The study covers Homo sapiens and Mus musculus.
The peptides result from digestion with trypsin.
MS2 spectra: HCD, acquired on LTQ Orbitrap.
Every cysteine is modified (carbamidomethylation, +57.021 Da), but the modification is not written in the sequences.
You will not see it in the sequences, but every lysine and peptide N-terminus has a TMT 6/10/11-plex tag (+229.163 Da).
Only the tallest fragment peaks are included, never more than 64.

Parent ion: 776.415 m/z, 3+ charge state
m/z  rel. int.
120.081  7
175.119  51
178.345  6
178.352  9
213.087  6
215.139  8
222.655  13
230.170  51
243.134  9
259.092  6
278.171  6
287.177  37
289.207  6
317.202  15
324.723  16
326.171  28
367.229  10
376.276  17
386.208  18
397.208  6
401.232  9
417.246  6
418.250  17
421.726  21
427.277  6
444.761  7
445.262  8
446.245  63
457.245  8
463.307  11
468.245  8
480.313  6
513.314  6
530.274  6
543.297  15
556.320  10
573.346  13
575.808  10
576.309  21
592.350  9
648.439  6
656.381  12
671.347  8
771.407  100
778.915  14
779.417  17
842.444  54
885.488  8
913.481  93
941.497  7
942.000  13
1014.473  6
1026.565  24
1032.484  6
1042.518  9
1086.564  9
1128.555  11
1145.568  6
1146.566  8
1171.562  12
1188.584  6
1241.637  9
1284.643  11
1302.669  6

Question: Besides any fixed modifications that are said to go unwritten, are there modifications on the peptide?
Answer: The answer is no.

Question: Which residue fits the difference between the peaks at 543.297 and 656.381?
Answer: They sit 113.084 apart, and that matches leucine or isoleucine (L/I) (residue mass 113.084).

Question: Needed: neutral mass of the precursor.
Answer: That works out to 2326.223 Da: (m/z − 1.00728) × 3.

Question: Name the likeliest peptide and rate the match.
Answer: SEPLDAAIIEEELDELRR - 0.99

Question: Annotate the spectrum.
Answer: 771.407 = b5, 913.481 = b7, 446.245 = b2, 842.444 = b6, 230.170 = intact tag, 175.119 = y1, 287.177 = y4++, 326.171 = internal PLD, 1026.565 = b8, 779.417 = y13++ iso1, 418.250 = a2, 317.202 = b1, 543.297 = b3, 778.915 = y13++, 573.346 = y4, 942.000 = y16++ iso1, 222.655 = y3++, 1171.562 = y9-NH3, 656.381 = b4, 1284.643 = y10-NH3, 556.320 = y4-NH3, 1042.518 = y8-NH3, 243.134 = internal IE, 401.232 = y6++, 468.245 = internal PLDAA, 671.347 = y5-NH3, 215.139 = internal IE-CO, 885.488 = a7, 941.497 = y16++, 1188.584 = y9, 397.208 = internal PLDA, 278.171 = y4-H2O++, 289.207 = a1, 530.274 = y8++, 427.277 = y3-NH3, 259.092 = internal EE

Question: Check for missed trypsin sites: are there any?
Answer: Yes; the enzyme missed 1, after R17.

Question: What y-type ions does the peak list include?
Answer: y1, y3, y4, y6, y8, y9, y13 and y16.

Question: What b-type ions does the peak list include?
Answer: b1, b2, b3, b4, b5, b6, b7 and b8.

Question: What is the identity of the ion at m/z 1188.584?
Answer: Identity of m/z 1188.584: y9 - the last 9 residues (EEELDELRR), charge 1+.